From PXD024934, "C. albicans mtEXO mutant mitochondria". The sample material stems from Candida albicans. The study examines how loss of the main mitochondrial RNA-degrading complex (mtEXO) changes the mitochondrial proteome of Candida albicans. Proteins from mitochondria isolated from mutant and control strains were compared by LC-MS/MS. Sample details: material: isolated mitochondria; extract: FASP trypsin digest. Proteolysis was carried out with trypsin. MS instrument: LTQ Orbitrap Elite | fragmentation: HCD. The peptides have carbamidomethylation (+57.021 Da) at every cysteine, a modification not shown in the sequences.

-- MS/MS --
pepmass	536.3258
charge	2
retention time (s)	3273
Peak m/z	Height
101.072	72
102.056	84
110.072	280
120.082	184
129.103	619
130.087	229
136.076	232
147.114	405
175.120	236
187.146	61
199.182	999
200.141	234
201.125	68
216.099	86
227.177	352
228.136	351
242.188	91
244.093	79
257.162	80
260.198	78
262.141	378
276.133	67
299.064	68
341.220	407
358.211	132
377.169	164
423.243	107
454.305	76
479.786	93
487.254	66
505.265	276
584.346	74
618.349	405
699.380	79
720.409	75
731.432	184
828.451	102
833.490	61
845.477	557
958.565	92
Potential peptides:
- LLNIIKDDK (0.99)
PTMs: none
Chemical formula: C48H86N12O15
Calculated mass: 1070.6336 Da
Mass error: +3.3 ppm
Share of listed intensity explained: 75%
Bonds covered: 8 of 8
Protein match: Mrs7p (MRS7, A0A1D8PCG9)
Residues: 308-316
Protein's organism: Candida albicans
Precursor neutral mass: 1070.637 Da
Residues the ladder does not order: none
Fragment annotation: y(1)-H2O (129.103); y(1)-NH3 (130.087); y(1) (147.114); a(2) (199.182); internal-LN-CO (200.141); b(2) (227.177); internal-LN (228.136); internal-IK (242.188); y(2) (262.141); b(3) (341.220); y(3) (377.169); y(7)(2+) (423.243); b(4) (454.305); y(8)(2+) (479.786); y(4)-H2O (487.254); y(4) (505.265); y(5) (618.349); y(6) (731.432); y(7)-NH3 (828.451); y(7) (845.477); y(8) (958.565)